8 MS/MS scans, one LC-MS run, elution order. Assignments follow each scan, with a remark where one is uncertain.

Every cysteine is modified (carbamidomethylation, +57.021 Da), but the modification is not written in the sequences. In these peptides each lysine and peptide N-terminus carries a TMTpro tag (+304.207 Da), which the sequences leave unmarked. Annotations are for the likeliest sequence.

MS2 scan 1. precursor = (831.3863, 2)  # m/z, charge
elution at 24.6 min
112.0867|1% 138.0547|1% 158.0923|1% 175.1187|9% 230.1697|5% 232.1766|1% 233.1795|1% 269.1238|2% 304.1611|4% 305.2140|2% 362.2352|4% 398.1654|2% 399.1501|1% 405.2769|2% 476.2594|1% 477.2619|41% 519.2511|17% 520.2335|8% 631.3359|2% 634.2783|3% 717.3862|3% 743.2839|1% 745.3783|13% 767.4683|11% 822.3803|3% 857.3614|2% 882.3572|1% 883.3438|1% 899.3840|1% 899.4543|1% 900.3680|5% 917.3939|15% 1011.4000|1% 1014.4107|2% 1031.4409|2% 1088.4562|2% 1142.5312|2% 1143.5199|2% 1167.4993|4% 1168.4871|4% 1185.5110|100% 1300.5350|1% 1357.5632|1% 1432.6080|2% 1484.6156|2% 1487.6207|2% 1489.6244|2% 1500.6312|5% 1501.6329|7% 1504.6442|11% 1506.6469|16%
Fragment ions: [(175.1187, "y1"), (304.1611, "y2"), (519.2511, "y4"), (634.2783, "y5"), (917.3939, "y8"), (1031.4409, "y9"), (1088.4562, "y10"), (1185.5110, "y11"), (1300.5350, "y12"), (362.2352, "b1"), (477.2619, "b2"), (631.3359, "b4"), (745.3783, "b5"), (899.4543, "b7"), (1143.5199, "b9"), (158.0923, "y1-NH3"), (899.3840, "y8-H2O"), (900.3680, "y8-NH3"), (1014.4107, "y9-NH3"), (1167.4993, "y11-H2O"), (1168.4871, "y11-NH3"), (717.3862, "a5"), (822.3803, "precursor-H2O²⁺"), (269.1238, "int(PGN)"), (398.1654, "int(NPGQ[Deamidated])"), (399.1501, "int(PGQ[Deamidated]D)"), (112.0867, "imm(R-NH3)"), (305.2140, "whole tag")]
Candidate: GDPGNPGQ[Deamidated]DSQER
Certainty: probable, 95%
Calculated monoisotopic mass: 1660.7613 Da

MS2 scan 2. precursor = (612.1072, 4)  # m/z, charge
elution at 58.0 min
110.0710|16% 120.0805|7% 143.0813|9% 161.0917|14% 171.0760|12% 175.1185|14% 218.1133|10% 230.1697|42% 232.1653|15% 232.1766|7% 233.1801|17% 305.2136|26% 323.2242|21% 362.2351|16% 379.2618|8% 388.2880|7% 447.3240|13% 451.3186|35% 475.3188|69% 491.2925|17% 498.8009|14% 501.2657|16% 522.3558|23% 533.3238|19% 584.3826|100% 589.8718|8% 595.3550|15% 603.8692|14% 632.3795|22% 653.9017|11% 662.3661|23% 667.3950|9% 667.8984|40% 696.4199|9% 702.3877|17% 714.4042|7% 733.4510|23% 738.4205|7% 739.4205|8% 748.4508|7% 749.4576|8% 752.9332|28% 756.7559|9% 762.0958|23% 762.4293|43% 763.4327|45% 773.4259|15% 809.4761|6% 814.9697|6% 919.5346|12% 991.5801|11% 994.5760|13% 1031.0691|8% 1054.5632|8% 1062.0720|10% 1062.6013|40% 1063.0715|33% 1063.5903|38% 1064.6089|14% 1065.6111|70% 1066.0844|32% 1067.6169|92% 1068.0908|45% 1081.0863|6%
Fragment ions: [(451.3186, "y1"), (522.3558, "y2"), (696.4199, "y4"), (595.3550, "y11³⁺"), (533.3238, "b2"), (662.3661, "b3"), (305.2136, "whole tag")]
Candidate: LDELRDE[Methyl]GKASSAK
Certainty: outside chance, 15%
Close rivals: LDELRD[Methyl]EGKASSAK (outside chance, 15%); LDELR[Methyl]DEGKASSAK (outside chance, 10%)
Same sequence; the site is what is uncertain.

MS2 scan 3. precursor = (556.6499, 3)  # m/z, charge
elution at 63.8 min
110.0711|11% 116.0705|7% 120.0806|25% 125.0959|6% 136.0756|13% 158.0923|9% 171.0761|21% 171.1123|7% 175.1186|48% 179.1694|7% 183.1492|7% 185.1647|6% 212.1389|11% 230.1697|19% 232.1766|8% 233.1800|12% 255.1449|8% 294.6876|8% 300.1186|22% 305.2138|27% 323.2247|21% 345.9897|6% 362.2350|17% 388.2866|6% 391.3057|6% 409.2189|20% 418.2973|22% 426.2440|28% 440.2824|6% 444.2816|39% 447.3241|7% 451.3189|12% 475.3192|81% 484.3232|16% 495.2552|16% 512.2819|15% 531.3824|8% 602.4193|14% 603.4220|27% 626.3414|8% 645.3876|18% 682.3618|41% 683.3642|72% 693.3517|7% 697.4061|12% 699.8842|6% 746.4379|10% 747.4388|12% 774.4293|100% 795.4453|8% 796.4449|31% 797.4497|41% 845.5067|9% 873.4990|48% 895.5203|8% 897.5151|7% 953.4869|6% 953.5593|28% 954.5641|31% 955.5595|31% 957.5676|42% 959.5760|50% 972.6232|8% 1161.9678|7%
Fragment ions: [(175.1186, "y1"), (426.2440, "y4"), (682.3618, "y7"), (795.4453, "y8"), (512.2819, "y10²⁺"), (362.2350, "b1"), (475.3192, "b2"), (645.3876, "b4"), (774.4293, "b5"), (873.4990, "b6"), (158.0923, "y1-NH3"), (255.1449, "y2-NH3"), (409.2189, "y4-NH3"), (447.3241, "a2"), (746.4379, "a5"), (845.5067, "a6"), (300.1186, "int(P[Oxidation]GE)"), (305.2138, "whole tag")]
Candidate: GLP[Oxidation]GEVLGAQPGPR
Certainty: favoured, 75%

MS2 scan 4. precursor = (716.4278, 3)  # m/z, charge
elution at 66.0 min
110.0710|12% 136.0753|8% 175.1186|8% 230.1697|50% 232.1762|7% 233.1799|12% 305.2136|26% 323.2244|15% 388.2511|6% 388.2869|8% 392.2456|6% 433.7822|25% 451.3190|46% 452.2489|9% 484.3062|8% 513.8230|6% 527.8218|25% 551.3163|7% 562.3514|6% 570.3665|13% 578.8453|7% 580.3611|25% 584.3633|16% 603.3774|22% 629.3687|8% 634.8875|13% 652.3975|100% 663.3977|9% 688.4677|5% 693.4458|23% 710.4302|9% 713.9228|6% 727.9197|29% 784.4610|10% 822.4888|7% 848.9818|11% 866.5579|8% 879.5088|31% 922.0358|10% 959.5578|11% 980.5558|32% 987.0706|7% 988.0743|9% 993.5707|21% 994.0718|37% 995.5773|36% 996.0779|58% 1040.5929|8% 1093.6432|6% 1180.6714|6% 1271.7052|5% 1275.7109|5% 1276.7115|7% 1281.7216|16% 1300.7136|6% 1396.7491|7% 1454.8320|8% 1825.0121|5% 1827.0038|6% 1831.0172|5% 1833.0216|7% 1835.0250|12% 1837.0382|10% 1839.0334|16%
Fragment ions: none made
Candidate: unassigned

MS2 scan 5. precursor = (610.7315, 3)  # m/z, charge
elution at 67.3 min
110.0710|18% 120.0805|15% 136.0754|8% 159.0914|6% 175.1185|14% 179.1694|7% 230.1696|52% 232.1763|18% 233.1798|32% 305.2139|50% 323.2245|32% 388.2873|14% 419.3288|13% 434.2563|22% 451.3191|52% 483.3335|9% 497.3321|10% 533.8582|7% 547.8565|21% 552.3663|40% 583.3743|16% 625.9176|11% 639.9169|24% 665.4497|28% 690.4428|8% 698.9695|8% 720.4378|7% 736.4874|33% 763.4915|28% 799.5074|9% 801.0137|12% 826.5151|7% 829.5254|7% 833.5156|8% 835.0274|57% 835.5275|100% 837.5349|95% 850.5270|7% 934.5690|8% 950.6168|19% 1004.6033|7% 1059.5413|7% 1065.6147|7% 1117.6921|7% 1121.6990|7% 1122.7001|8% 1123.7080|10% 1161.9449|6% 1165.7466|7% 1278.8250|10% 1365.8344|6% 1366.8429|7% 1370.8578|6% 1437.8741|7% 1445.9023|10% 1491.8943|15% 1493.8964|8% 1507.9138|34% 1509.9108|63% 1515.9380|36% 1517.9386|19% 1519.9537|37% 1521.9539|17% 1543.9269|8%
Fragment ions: [(451.3191, "y1"), (552.3663, "y2"), (665.4497, "y3"), (736.4874, "y4"), (837.5349, "y5"), (950.6168, "y6"), (497.3321, "b3²⁺"), (547.8565, "b4²⁺"), (1165.7466, "b5"), (583.3743, "b5²⁺"), (1278.8250, "b6"), (639.9169, "b6²⁺"), (690.4428, "b7²⁺"), (305.2139, "whole tag")]
Candidate: E[Methyl]KLTALTK
Certainty: uncertain, 55%

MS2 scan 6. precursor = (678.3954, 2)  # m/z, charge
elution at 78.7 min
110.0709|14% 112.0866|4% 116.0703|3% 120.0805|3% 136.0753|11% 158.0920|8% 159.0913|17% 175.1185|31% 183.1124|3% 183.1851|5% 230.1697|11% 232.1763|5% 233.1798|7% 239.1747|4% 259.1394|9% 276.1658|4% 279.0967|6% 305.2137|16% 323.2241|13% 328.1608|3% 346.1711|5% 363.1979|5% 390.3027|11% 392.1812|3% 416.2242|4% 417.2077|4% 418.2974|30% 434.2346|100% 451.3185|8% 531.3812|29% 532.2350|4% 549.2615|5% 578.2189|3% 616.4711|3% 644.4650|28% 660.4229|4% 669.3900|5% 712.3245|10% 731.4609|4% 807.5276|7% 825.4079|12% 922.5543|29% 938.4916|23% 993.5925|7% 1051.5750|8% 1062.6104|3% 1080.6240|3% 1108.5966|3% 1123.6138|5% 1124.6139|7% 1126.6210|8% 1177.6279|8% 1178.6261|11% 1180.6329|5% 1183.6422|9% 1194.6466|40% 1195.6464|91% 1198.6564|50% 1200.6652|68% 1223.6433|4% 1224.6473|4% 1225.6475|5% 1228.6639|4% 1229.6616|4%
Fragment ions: none made
Candidate: none found

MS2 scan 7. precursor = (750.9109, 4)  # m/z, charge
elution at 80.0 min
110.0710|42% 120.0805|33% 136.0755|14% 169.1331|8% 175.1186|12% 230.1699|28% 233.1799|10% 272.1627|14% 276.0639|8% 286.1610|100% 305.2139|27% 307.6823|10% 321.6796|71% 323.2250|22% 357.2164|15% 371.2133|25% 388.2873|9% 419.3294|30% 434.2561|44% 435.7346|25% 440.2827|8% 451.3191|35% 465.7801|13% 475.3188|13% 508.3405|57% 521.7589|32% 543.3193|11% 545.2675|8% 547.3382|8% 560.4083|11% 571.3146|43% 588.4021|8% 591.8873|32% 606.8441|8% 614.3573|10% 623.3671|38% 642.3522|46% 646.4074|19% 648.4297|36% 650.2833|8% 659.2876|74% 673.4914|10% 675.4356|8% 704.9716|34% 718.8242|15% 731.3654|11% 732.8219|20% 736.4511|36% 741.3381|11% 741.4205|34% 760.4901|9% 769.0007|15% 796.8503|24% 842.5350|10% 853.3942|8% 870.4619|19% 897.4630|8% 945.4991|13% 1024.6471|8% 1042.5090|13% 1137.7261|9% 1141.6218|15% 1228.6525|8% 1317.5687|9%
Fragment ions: none made
Candidate: no peptide assigned

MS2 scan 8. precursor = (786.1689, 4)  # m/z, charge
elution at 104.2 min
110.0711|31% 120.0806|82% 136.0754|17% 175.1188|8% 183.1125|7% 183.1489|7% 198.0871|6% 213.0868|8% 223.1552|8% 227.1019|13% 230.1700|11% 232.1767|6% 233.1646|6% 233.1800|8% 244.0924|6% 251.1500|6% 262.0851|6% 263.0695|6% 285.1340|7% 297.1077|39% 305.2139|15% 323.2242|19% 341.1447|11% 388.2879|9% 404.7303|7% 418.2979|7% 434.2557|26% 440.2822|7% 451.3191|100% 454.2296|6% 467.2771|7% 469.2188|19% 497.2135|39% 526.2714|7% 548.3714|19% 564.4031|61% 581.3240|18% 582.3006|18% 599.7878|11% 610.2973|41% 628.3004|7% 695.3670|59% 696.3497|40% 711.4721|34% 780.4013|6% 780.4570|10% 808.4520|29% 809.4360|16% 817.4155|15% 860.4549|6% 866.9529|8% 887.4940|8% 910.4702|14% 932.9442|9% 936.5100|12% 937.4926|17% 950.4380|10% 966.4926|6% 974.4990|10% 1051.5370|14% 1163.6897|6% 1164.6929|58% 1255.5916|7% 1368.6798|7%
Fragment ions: [(451.3191, "y1"), (564.4031, "y2"), (711.4721, "y3"), (1164.6929, "y7"), (887.4940, "y12²⁺"), (434.2557, "b1"), (581.3240, "b2"), (695.3670, "b3"), (808.4520, "b4"), (936.5100, "b5"), (1051.5370, "b6"), (1255.5916, "b8"), (1368.6798, "b9"), (932.9442, "b13²⁺"), (780.4570, "a4"), (213.0868, "int(PD)"), (223.1552, "int(HI-CO)"), (227.1019, "int(PE)"), (244.0924, "int(QN[Deamidated])"), (251.1500, "int(HI)"), (263.0695, "int(N[Deamidated]M[Oxidation])"), (285.1340, "int(FH)"), (341.1447, "int(PEN)"), (454.2296, "int(IPEN)"), (497.2135, "int(PDFH)"), (610.2973, "int(PDFHI)"), (110.0711, "imm(H)"), (120.0806, "imm(F)"), (305.2139, "whole tag")]
Candidate: EFNLQN[Deamidated]M[Oxidation]GLPDFHIPENLFLK
Certainty: uncertain, 60%
Close rivals: EFNLQ[Deamidated]NM[Oxidation]GLPDFHIPENLFLK (outside chance, 25%); EFN[Deamidated]LQNM[Oxidation]GLPDFHIPENLFLK (outside chance, 10%)
Same sequence; the site is what is uncertain.

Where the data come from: Organism: Homo sapiens. Protein digestion was performed with trypsin. The peptide ions were fragmented by HCD; the mass spectrometer was Orbitrap Exploris 480.